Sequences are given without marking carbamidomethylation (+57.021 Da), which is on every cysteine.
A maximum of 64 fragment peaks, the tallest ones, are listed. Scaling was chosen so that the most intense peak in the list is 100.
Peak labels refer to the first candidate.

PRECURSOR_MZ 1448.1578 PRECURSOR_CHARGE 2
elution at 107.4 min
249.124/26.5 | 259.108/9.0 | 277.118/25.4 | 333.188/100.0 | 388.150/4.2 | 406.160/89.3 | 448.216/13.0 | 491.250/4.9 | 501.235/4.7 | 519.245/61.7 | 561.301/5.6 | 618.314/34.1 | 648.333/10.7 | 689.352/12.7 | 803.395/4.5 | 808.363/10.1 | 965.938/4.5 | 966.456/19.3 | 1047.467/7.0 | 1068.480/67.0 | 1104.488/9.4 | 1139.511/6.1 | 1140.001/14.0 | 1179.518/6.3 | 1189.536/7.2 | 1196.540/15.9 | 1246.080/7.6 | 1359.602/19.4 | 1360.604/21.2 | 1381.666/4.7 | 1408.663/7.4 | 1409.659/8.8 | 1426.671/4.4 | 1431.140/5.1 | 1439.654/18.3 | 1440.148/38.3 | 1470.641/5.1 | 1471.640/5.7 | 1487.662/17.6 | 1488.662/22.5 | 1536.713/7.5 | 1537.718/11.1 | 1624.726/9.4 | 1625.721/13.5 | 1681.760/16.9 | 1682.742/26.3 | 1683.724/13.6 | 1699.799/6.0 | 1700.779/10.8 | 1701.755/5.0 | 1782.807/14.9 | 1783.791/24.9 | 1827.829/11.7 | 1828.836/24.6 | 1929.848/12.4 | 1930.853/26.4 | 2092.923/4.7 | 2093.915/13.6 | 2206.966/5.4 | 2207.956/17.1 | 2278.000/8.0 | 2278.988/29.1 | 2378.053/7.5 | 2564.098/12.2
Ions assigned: 333.188 y3; 448.216 y4; 561.301 y5; 648.333 y6; 808.363 y7; 1068.480 y9; 1196.540 y10; 1359.602 y11; 1487.662 y12; 1624.726 y13; 1929.848 y16; 2092.923 y17; 2206.966 y18; 2278.000 y19; 1139.511 y19^2; 277.118 b2; 406.160 b3; 519.245 b4; 618.314 b5; 689.352 b6; 803.395 b7; 966.456 b8; 1408.663 b12; 1536.713 b13; 1827.829 b15; 1179.518 y10-NH3; 1470.641 y12-NH3; 259.108 b2-H2O; 388.150 b3-H2O; 501.235 b4-H2O; 1682.742 b14-NH3; 249.124 a2; 491.250 a4; 1439.654 precursor-NH3^2; 1360.604 y11 iso1; 1409.659 b12 iso1; 1440.148 precursor-NH3^2 iso1; 1471.640 y12-NH3 iso1; 1488.662 y12 iso1; 1537.718 b13 iso1; 1625.721 y13 iso1; 1828.836 b15 iso1; 1930.853 y16 iso1
Proposed peptide: [Acetyl]-AYELVANYFTGHQYQPYCSIDGTR, probability 85%
Mods: acetylation on the N-terminus; Chemical formula: C130H183N33O41S; Precursor error: +1.4 ppm; Matched intensity: 78%; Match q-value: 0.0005

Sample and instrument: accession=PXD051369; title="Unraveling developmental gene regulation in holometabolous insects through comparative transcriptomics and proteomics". The sample material stems from Bombyx mori. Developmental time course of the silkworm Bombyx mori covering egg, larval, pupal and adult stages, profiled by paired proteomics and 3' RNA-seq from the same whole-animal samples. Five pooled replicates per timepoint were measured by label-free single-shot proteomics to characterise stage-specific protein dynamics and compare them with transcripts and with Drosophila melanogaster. For digestion, trypsin was used. Fragment spectra were generated by HCD and measured on Orbitrap Exploris 480.